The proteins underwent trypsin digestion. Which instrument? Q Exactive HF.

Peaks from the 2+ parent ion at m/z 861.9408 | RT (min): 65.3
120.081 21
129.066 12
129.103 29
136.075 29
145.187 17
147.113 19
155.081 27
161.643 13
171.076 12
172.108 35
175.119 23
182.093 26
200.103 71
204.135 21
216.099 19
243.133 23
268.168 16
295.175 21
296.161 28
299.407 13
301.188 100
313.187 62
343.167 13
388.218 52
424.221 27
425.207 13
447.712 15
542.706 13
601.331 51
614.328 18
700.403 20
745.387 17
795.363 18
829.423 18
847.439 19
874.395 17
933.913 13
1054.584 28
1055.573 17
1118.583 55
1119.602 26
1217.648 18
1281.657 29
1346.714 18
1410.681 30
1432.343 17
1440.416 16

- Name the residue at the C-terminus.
  K, lysine.

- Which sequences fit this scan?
  QAIEYGTLM(+15.99)VGGVSPGK, probability 0.99

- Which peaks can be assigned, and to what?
  - 147.113: y1
- 204.135: y2
- 301.188: y3
- 388.218: y4
- 601.331: y7
- 700.403: y8
- 847.439: y9
- 424.221: y9(2+)
- 1118.583: y12
- 1281.657: y13
- 1410.681: y14
- 200.103: b2
- 313.187: b3
- 129.103: y1-18
- 829.423: y9-18
- 1054.584: y12-64
- 1217.648: y13-64
- 182.093: b2-18
- 295.175: b3-18
- 296.161: b3-17
- 425.207: b4-17
- 172.108: a2
- 155.081: internal-PG
- 243.133: internal-IE
- 136.075: imm. Y

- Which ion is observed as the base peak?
  Peak at m/z 301.188, assigned y3: the last 3 residues (PGK), charge 1+.

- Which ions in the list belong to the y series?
  y1, y2, y3, y4, y7, y8, y9, y12, y13 and y14.

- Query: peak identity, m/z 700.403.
  The ion y8 accounts for m/z 700.403: the last 8 residues (VGGVSPGK), charge 1+.

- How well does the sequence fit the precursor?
  m/z (calc) = 861.9402; error = +0.7 ppm.